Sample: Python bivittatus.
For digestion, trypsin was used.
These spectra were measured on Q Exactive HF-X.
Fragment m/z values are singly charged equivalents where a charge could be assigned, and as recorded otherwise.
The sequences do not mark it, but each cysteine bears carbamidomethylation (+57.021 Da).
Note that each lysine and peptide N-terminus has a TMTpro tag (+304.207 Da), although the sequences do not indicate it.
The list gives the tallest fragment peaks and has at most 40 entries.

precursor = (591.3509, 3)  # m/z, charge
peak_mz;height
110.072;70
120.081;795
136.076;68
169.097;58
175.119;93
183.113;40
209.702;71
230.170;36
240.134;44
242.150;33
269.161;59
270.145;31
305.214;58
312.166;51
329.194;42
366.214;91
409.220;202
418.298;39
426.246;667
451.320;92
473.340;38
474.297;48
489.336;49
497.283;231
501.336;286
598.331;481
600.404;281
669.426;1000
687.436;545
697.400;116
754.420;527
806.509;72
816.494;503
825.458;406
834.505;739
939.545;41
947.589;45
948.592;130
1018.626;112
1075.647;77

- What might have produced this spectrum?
  PVVSFIAGVTAPPGR, 99%

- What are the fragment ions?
  120.081: imm(F)
169.097: internal AP
175.119: y1
242.150: internal IAG
270.145: internal TAP
305.214: intact tag
312.166: y3-NH3
329.194: y3
409.220: y4-NH3
426.246: y4
473.340: a2
497.283: y5
501.336: b2
598.331: y6
600.404: b3
669.426: b4-H2O
687.436: b4
697.400: y7
754.420: y8
806.509: a5
816.494: b5-H2O
825.458: y9
834.505: b5
947.589: b6
1018.626: b7
1075.647: b8

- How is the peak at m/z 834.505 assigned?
  The peak at m/z 834.505 is b5: the first 5 residues (PVVSF), charge 1+.

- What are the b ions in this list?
  b2, b3, b4, b5, b6, b7 and b8.